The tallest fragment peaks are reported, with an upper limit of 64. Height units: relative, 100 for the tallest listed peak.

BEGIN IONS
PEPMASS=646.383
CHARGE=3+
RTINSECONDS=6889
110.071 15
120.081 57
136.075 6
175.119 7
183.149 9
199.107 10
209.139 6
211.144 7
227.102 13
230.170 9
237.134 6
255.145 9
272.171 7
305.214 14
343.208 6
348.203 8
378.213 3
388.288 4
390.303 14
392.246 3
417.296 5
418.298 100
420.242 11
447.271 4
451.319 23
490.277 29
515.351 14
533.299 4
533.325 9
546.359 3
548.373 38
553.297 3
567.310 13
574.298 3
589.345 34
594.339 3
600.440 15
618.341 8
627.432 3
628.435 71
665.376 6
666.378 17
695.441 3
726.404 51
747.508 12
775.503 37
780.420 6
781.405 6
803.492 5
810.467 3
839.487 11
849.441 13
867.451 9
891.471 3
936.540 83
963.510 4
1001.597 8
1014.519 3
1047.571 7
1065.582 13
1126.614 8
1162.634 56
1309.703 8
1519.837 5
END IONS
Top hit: [TMTpro]-LPLFPEPLHVFAPR
How sure: 0.99
Other candidates: n/a
PTMs: a TMTpro tag on the N-terminus | Molecular formula: C89[13C]7H146N20[15N]2O20 | Bond coverage: 13 of 13 | Source protein: DNA (cytosine-5)-methyltransferase 1 (Dnmt1, P13864)
Peak labels: 175.119 = y1, 272.171 = y2, 343.208 = y3, 490.277 = y4, 589.345 = y5, 726.404 = y6, 839.487 = y7, 936.540 = y8, 1065.582 = y9, 533.299 = y9++, 1162.634 = y10, 1309.703 = y11, 1519.837 = y13, 418.298 = b1, 515.351 = b2, 628.435 = b3, 775.503 = b4, 1001.597 = b6, 255.145 = y2-NH3, 1047.571 = y9-H2O, 390.303 = a1, 600.440 = a3, 747.508 = a4, 183.149 = PL-CO internal, 199.107 = PE-CO internal, 209.139 = HV-CO internal, 211.144 = PL internal, 227.102 = PE internal, 237.134 = HV internal, 348.203 = PLH internal, 447.271 = PLHV internal, 574.298 = PEPLH internal, 594.339 = PLHVF internal, 665.376 = PLHVFA internal, 110.071 = imm. H, 120.081 = imm. F, 305.214 = whole tag

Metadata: Derived from Mus musculus. The sample: material: chondrocytes; extract: total protein (unenriched); fraction: 01. The proteins had been digested by trypsin. Tandem mass spectra were obtained on Orbitrap Fusion Lumos.